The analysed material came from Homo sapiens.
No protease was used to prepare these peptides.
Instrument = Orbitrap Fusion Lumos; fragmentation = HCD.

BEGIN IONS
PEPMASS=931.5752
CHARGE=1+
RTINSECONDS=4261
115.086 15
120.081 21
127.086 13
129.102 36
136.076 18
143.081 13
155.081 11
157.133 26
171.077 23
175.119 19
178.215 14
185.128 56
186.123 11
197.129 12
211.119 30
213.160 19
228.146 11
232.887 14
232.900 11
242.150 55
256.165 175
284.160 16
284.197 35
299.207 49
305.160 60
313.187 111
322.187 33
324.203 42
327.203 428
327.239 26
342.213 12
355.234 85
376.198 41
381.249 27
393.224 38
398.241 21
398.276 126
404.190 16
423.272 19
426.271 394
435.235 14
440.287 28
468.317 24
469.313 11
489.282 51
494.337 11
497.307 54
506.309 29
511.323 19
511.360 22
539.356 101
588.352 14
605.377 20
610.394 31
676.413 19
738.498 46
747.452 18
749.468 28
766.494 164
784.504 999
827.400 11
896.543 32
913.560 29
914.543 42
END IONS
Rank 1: AIAAVIARF (confident)
PTMs: none | Precursor mass error: +3.0 ppm | Intensity explained: 55% | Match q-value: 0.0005 | Protein: Interferon alpha-inducible protein 27, mitochondrial (IFI27, P40305) | Residues: 113-121 | Protein's organism: Homo sapiens | Order taken from the database: A1-I2
Ion assignments: 115.086 (int AA-CO); 120.081 (imm. F); 143.081 (int AA); 157.133 (a2); 185.128 (b2); 213.160 (int VI); 228.146 (int AR); 242.150 (int AAV); 256.165 (b3); 284.197 (int AVI); 299.207 (a4); 322.187 (y2); 327.203 (b4); 355.234 (int IAAV); 393.224 (y3); 398.276 (a5); 426.271 (b5); 489.282 (y4-NH3); 506.309 (y4); 511.360 (a6); 539.356 (b6); 588.352 (y5-NH3); 605.377 (y5); 610.394 (b7); 676.413 (y6); 738.498 (a8); 747.452 (y7); 749.468 (b8-NH3); 766.494 (b8); 913.560 (precursor-H2O); 914.543 (precursor-NH3)